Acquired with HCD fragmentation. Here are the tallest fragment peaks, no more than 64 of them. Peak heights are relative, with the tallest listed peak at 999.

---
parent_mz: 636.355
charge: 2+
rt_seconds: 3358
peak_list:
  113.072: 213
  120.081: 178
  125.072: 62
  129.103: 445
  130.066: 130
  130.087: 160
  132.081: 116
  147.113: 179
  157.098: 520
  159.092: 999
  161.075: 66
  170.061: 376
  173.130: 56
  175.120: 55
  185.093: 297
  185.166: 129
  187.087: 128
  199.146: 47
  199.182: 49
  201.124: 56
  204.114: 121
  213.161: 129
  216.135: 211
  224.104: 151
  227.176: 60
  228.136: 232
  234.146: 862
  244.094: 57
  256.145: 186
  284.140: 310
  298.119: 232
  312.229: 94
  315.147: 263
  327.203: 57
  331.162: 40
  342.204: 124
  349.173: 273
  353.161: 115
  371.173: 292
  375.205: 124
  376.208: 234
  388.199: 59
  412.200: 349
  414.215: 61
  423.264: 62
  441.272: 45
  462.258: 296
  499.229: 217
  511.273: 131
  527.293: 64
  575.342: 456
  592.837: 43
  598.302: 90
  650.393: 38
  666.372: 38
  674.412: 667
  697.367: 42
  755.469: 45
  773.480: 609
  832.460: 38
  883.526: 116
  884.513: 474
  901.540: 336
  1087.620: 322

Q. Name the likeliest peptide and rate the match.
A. SPWQVVLLDSK
Probability correct: 0.99

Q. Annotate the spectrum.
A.
ion	m/z
y1-18	129.10
y1-17	130.09
y1	147.11
a2	157.10
immonium W	159.09
b2	185.09
internal VL-28	185.17
internal VV	199.15
internal LL-28	199.18
internal VL	213.16
y2-18	216.14
internal LL	227.18
internal QV	228.14
y2	234.15
internal PW-28	256.15
internal PW	284.14
internal VVL	312.23
internal WQ	315.15
internal QVV	327.20
y3-18	331.16
internal LLD	342.20
y3	349.17
b3-18	353.16
b3	371.17
internal PWQ	412.20
internal WQV	414.22
internal VLLD	441.27
y4	462.26
b4	499.23
y5	575.34
y10(2+)	592.84
b5	598.30
y6	674.41
b6	697.37
y7-18	755.47
y7	773.48
y8-18	883.53
y8-17	884.51
y8	901.54
y9	1087.62